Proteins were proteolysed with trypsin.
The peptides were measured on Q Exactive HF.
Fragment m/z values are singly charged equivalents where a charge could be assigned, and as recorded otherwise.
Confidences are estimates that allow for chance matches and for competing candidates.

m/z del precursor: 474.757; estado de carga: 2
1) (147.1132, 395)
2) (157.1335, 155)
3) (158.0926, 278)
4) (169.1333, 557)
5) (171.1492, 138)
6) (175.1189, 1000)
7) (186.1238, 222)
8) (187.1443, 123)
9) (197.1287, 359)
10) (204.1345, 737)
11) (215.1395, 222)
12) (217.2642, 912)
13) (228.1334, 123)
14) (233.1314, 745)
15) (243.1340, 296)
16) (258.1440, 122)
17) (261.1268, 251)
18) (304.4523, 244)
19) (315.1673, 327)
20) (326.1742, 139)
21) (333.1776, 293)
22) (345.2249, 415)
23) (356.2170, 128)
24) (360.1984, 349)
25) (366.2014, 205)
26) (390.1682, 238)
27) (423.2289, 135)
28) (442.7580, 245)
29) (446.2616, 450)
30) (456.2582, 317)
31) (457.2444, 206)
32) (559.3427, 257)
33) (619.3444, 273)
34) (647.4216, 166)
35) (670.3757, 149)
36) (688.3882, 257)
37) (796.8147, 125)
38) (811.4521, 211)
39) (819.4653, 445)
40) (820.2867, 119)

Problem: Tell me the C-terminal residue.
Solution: K, that is, lysine.

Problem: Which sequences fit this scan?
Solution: M(+15.99)LEILEGK (confidence 0.99)

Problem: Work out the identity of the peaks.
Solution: 147.11 [y1]; 186.12 [y2-H2O]; 197.13 [b2-CH4SO]; 204.13 [y2]; 233.13 [a2]; 261.13 [b2]; 315.17 [y3-H2O]; 326.17 [b3-CH4SO]; 333.18 [y3]; 356.22 [internal-LEI]; 390.17 [b3]; 442.76 [precursor-CH4SO(2+)]; 446.26 [y4]; 559.34 [y5]; 670.38 [y6-H2O]; 688.39 [y6]

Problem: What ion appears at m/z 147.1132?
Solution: m/z 147.1132 is y1: the last residue (K), charge 1+.

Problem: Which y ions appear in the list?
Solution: y1, y2, y3, y4, y5 and y6.

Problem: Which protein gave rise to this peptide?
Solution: Eukaryotic translation initiation factor 4 gamma 2 (EIF4G2, P78344), residues 715 to 722.

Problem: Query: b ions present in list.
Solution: b2 and b3.